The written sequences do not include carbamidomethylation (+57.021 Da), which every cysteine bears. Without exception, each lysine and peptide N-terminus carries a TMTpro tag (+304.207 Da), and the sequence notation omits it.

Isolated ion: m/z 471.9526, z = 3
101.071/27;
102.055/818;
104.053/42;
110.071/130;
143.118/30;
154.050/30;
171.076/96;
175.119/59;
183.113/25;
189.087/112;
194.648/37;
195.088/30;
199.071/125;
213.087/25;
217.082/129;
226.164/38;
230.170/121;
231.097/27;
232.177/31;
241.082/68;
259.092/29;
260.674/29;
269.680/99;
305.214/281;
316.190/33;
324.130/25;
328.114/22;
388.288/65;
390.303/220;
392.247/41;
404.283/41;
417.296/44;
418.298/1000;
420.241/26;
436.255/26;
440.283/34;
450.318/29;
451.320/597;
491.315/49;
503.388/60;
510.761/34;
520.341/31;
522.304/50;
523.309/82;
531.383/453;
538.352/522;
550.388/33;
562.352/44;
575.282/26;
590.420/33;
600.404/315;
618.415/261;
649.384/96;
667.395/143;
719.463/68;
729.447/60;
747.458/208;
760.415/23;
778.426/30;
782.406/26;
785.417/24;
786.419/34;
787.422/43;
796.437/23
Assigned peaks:
451.320 y1
226.164 y1^2
538.352 y2
269.680 y2^2
667.395 y3
796.437 y4
418.298 b1
531.383 b2
618.415 b3
747.458 b4
520.341 y2-H2O
260.674 y2-H2O^2
649.384 y3-H2O
778.426 y4-H2O
600.404 b3-H2O
729.447 b4-H2O
390.303 a1
503.388 a2
590.420 a3
719.463 a4
189.087 internal SE-CO
199.071 internal SE-H2O
217.082 internal SE
231.097 internal EE-CO
241.082 internal EE-H2O
259.092 internal EE
102.055 immonium E
305.214 cleaved tag
Proposed sequence: LISEESK - 0.55 / LLSEESK - 0.40
These differ only by I and L, which have the same mass.
Measured neutral mass: 1412.836 Da

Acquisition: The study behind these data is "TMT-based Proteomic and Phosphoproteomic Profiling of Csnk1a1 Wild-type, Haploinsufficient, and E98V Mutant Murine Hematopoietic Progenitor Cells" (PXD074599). The sample material stems from Mus musculus. Experimental condition: material: hematopoietic progenitor cells; extract: total proteome; mixed genotypes: Csnk1a1 wild type, heterozygous floxed, haploinsufficient, E98V mutant; fraction: 28. Proteolytic enzyme: trypsin. Spectra were recorded on Orbitrap Exploris 480 using HCD fragmentation.